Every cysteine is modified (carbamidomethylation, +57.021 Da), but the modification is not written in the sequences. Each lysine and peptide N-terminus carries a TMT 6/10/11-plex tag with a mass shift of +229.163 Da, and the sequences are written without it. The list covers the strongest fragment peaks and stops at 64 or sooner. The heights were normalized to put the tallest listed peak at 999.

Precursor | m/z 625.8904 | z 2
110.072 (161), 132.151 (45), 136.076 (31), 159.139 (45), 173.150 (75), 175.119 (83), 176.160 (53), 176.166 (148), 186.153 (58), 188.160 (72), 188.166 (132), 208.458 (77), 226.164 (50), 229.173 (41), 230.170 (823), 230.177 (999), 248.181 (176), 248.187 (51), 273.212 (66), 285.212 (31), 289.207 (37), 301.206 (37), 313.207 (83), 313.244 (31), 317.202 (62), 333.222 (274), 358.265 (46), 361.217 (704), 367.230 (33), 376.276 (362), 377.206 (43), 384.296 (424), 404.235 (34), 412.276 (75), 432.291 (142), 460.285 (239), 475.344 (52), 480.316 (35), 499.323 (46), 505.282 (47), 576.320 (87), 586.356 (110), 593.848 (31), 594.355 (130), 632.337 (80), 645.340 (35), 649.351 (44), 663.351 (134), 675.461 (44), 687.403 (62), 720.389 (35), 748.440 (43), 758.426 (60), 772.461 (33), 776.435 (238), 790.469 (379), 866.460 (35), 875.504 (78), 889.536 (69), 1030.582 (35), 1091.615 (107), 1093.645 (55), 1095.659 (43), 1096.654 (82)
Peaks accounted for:
230.170  cleaved tag
289.207  a(1)
317.202  b(1)
358.265  y(1)-18
376.276  y(1)
404.235  b(2)
475.344  y(2)
505.282  b(3)
576.320  b(4)
645.340  b(5)-18
663.351  b(5)
675.461  y(4)
748.440  a(6)
758.426  b(6)-18
776.435  b(6)
875.504  b(7)
Candidate peptides: {"SSTASLVK": "99%"}
Molecular formula: C49[13C]8H101N11[15N]2O17 | Monoisotopic mass: 1249.7647 Da | Error: +1.2 ppm | Explained intensity: 27% | Bonds covered: 7 of 7 | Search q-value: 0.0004 | Source protein: WD repeat-containing protein 46 (WDR46, O15213) | Position in protein: 560-567 | Species: Homo sapiens | Observed mass: 1249.766 Da | Residues the ladder does not order: none

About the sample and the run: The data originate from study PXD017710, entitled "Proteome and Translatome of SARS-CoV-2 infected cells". Species of origin: Homo sapiens. Experimental condition: run type: fraction series; material: cells; fraction: 5. Protease: trypsin. Acquired on Q Exactive HF with HCD.